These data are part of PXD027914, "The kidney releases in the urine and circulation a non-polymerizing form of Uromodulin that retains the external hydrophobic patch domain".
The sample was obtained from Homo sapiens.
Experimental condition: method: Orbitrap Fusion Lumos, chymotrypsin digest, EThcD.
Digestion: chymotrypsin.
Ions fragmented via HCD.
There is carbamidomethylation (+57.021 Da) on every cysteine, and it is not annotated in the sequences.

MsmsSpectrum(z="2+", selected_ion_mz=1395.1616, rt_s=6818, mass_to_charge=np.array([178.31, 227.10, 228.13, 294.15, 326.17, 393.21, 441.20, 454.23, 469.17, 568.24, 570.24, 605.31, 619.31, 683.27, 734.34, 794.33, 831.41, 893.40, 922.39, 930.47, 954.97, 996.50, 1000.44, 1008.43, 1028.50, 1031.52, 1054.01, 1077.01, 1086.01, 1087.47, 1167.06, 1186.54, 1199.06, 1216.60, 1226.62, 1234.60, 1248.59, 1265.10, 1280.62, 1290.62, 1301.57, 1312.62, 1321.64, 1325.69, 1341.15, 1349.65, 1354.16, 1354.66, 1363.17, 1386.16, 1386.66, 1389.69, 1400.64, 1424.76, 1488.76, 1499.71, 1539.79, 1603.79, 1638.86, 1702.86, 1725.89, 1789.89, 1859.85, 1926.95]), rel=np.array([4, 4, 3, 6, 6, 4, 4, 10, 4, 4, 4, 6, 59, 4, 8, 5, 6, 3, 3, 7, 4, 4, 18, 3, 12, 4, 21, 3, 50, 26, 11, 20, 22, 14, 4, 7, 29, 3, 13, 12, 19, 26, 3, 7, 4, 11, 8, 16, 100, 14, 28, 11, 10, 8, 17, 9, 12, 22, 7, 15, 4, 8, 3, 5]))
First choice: M(ox)ISRTPEVTCVVVDVSHEDPEVQF [firm, 99%]
Matched intensity: 82% | Backbone bonds with an ion: 18 of 23 | Neutral mass: 2788.309 Da | Residues the ladder does not order: S3-T5, P6-E7, C10-V11, P20-E21
Explained peaks:
m/z 1363.17: parent-CH4SO++
m/z 619.31: y5
m/z 1086.01: b19++
m/z 1248.59: b22++
m/z 1386.66: parent-NH3++
m/z 1087.47: y9
m/z 1312.62: b23++
m/z 1199.06: b21++
m/z 1603.79: b14
m/z 1186.54: y10
m/z 1301.57: y11
m/z 1000.44: y8
m/z 1488.76: b13
m/z 1702.86: b15
m/z 1386.16: parent-H2O++
m/z 1028.50: b18++
m/z 1290.62: b11
m/z 1539.79: b14-CH4SO
m/z 1389.69: b12
m/z 1400.64: y12
m/z 454.23: int PEVQ
m/z 1499.71: y13
m/z 1789.89: b16
m/z 1424.76: b13-CH4SO
m/z 734.34: y6
m/z 1638.86: b15-CH4SO
m/z 1325.69: b12-CH4SO
m/z 930.47: b8
m/z 831.41: b7
m/z 605.31: b5
m/z 326.17: int PEV
m/z 294.15: y2
m/z 1926.95: b17
m/z 469.17: int SHED
m/z 1226.62: b11-CH4SO
m/z 1725.89: b16-CH4SO
m/z 441.20: int DPEV
m/z 1031.52: b9
m/z 393.21: y3
m/z 227.10: int PE
m/z 954.97: b17-H2O++
m/z 1859.85: y16
m/z 228.13: int VQ
m/z 1077.01: b19-H2O++
m/z 1265.10: y22++
m/z 1321.64: y23++